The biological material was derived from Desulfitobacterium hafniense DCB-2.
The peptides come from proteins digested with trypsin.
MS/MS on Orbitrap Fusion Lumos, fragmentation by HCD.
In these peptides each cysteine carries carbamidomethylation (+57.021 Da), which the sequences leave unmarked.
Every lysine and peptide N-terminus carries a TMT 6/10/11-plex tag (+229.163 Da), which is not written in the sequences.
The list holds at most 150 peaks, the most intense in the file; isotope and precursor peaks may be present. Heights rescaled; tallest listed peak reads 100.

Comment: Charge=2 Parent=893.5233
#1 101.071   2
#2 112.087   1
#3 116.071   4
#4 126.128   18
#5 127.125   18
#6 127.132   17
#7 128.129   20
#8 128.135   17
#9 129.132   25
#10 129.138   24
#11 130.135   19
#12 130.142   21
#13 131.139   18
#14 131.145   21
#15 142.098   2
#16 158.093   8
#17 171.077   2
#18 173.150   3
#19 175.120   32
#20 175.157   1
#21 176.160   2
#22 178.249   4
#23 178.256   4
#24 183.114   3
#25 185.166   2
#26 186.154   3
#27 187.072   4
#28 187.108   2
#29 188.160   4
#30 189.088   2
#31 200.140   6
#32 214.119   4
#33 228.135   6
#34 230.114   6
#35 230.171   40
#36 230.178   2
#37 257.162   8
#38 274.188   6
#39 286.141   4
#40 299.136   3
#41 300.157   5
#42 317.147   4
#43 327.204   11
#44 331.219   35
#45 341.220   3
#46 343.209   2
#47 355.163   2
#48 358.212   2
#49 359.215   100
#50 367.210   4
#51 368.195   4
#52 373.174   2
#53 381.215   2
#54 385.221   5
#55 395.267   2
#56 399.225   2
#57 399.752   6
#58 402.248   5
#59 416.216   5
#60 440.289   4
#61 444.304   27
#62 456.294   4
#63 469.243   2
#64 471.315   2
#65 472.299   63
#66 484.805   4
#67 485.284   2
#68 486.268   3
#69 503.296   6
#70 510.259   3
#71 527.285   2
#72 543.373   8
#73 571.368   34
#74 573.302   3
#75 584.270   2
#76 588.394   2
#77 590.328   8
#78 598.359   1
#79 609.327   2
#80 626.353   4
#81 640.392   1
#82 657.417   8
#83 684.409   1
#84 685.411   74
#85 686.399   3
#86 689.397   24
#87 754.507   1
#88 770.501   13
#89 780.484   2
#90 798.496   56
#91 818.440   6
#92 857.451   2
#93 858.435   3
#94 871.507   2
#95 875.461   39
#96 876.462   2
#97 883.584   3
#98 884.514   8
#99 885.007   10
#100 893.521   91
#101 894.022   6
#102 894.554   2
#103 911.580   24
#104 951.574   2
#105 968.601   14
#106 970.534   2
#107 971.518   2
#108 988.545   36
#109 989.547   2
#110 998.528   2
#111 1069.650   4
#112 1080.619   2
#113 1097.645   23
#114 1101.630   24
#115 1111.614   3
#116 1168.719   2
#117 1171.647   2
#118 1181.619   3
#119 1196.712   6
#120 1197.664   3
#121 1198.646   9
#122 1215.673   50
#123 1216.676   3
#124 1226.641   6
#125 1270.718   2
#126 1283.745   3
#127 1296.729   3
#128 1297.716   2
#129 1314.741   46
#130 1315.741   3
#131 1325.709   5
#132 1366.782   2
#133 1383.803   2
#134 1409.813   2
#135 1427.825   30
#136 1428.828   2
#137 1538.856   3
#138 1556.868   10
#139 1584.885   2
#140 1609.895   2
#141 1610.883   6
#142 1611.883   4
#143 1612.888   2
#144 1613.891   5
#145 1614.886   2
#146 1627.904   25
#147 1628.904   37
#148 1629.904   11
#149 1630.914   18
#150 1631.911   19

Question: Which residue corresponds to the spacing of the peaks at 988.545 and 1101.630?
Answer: The two peaks differ by 113.085; this matches leucine or isoleucine (L/I), residue mass 113.084.

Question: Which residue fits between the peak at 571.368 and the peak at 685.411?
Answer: The residue mass of asparagine (N) is 114.043, which matches the gap of 114.043.

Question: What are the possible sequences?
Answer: EIVNLIGEVSTQVR
Confidence in the match: 99%

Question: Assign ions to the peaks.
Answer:
imm(Q) 101.071
imm(R-NH3) 112.087
reporter 126.128
reporter 127.125
reporter 127.132
reporter 128.129
reporter 128.135
reporter 129.132
reporter 129.138
reporter 130.135
reporter 130.142
reporter 131.139
reporter 131.145
y1-NH3 158.093
int(ST-H2O) 171.077
y1 175.120
int(GE) 187.072
int(VS) 187.108
int(ST) 189.088
int(NL-CO) 200.140
int(VN) 214.119
int(NL) 228.135
int(TQ) 230.114
whole tag 230.171
y2-NH3 257.162
y2 274.188
int(GEV) 286.141
int(STQ-H2O) 299.136
int(IGE) 300.157
int(STQ) 317.147
int(IVN) 327.204
a1 331.219
int(NLI) 341.220
b1 359.215
int(GEVS) 373.174
y3-NH3 385.221
int(IGEV) 399.225
y3 402.248
int(VSTQ) 416.216
int(IVNL) 440.289
a2 444.304
b2 472.299
y4-H2O 485.284
y4-NH3 486.268
y4 503.296
a3 543.373
b3 571.368
y5-NH3 573.302
y5 590.328
a4 657.417
b4 685.411
y6 689.397
a5 770.501
b5-H2O 780.484
b5 798.496
y7 818.440
y8-H2O 857.451
y8-NH3 858.435
y8 875.461
y8 13C 876.462
a6 883.584
precursor-H2O²⁺ 884.514
precursor-NH3²⁺ 885.007
precursor²⁺ 893.521
precursor²⁺ 13C 894.022
b6 911.580
b7-NH3 951.574
b7 968.601
y9-H2O 970.534
y9-NH3 971.518
y9 988.545
y9 13C 989.547
a8 1069.650
b8-NH3 1080.619
b8 1097.645
y10 1101.630
a9 1168.719
b9 1196.712
y11-H2O 1197.664
y11-NH3 1198.646
y11 1215.673
y11 13C 1216.676
b10 1283.745
y12-H2O 1296.729
y12-NH3 1297.716
y12 1314.741
y12 13C 1315.741
b11-H2O 1366.782
y13-H2O 1409.813
y13 1427.825
y13 13C 1428.828

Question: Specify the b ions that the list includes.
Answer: b1, b2, b3, b4, b5, b6, b7, b8, b9 and b10.